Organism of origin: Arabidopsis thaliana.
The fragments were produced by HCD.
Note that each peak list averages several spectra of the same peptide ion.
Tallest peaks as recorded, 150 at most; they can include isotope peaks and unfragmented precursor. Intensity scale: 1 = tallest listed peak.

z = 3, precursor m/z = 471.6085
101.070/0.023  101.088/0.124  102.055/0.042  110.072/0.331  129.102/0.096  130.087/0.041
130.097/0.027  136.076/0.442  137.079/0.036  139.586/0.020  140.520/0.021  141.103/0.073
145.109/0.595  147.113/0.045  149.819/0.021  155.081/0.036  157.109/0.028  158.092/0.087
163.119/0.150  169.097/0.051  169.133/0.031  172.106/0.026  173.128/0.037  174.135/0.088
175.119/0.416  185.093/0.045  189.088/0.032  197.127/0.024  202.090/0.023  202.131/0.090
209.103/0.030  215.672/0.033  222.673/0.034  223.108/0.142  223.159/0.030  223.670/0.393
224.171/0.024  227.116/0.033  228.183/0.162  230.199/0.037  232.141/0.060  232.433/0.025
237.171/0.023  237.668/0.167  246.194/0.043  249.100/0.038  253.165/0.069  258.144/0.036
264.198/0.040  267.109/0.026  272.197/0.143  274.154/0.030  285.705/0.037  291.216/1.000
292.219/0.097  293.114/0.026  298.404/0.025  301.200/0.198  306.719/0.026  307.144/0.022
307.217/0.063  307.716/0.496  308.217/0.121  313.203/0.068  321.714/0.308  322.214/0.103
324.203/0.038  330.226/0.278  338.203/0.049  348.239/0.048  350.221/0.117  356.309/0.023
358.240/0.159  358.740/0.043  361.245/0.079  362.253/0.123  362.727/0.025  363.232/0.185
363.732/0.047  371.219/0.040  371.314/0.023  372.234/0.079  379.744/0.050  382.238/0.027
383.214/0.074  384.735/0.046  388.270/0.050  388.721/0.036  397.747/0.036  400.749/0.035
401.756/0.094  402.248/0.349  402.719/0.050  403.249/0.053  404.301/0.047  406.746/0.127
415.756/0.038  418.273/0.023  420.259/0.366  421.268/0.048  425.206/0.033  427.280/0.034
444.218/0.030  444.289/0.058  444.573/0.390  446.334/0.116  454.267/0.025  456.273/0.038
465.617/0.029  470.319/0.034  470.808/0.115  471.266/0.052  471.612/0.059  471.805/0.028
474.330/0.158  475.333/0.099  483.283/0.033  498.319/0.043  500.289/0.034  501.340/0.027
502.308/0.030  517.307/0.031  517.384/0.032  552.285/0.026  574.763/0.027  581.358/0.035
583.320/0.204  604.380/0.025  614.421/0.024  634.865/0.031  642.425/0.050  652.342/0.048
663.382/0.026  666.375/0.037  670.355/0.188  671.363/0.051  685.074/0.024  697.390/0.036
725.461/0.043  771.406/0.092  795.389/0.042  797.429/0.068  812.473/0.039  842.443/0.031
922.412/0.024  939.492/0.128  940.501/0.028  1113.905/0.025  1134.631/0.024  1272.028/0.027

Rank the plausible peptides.
[iTRAQ4plex]-GK[iTRAQ4plex]PATSYEK[iTRAQ4plex]
Match probability: 0.99

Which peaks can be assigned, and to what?
y1: 291.22
y2: 420.26
y3: 583.32
y4: 670.36
y5: 771.41
y6: 842.44
y7: 939.49
b1: 202.13
b2: 474.33
b2++: 237.67
b4: 642.43
b4++: 321.71
b5++: 372.23
b6++: 415.76
y2-H2O: 402.25
y4-H2O: 652.34
b4-NH3++: 313.20
b5-H2O: 725.46
b5-H2O++: 363.23
b6-H2O++: 406.75
a1: 174.14
a2: 446.33
a4: 614.42
parent+++: 471.61
E immonium: 102.06
Y immonium: 136.08
intact tag: 145.11
Y immonium isotope: 137.08
y1 isotope: 292.22
b4++ isotope: 322.21
b5-H2O++ isotope: 363.73
y2-H2O isotope: 403.25
y2 isotope: 421.27
b2 isotope: 475.33
y4 isotope: 671.36
y7 isotope: 940.50

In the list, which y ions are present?
y1, y2, y3, y4, y5, y6 and y7.

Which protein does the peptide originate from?
Probable zinc metalloprotease EGY2, chloroplastic (EGY2, Q9FFK3), residues 217 to 225.

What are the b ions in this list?
b1, b2, b4, b5 and b6.